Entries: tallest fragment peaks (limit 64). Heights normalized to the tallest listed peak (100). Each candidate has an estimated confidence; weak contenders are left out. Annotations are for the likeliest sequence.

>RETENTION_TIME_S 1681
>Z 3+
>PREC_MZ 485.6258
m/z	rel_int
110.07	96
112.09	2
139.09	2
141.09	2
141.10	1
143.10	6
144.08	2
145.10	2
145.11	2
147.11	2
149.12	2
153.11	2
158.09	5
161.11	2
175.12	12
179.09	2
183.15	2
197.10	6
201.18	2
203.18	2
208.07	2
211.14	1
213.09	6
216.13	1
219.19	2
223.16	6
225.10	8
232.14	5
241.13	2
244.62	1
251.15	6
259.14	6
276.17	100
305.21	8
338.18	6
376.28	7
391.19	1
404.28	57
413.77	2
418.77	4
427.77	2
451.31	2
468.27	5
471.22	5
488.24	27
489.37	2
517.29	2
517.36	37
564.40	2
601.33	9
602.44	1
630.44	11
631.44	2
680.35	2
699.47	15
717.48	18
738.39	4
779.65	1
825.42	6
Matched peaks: 175.12 y1 +R, 276.17 y2 +T, 391.19 y3 +D, 488.24 y4 +P, 244.62 y4^2, 601.33 y5 +L, 738.39 y6 +H, 825.42 y7 +S, 404.28 b1 +[iTRAQ8plex]-V, 517.36 b2 +L, 630.44 b3 +I, 717.48 b4 +S, 427.77 b5^2 +H, 158.09 y1-17, 259.14 y2-17, 471.22 y4-17, 517.29 y9-18^2, 699.47 b4-18, 418.77 b5-18^2, 376.28 a1, 489.37 a2, 183.15 int(LP-28), 197.10 int(SH-28), 211.14 int(LP), 213.09 int(PD), 223.16 int(HL-28), 225.10 int(SH), 251.15 int(HL), 338.18 int(ISH), 110.07 immonium H, 112.09 immonium R-17
What it could be:
* [iTRAQ8plex]-VLISHLPDTR: 0.99
Formula: C58[13C]7H111N18[15N]O18
Calculated mass: 1453.8560 Da
Matched intensity: 88%
Cleavages seen: 9 of 9
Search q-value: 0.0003
Observed mass: 1453.856 Da
Order not fixed by the main ion series: none

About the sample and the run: The protease here was trypsin. Instrument of acquisition: Q Exactive.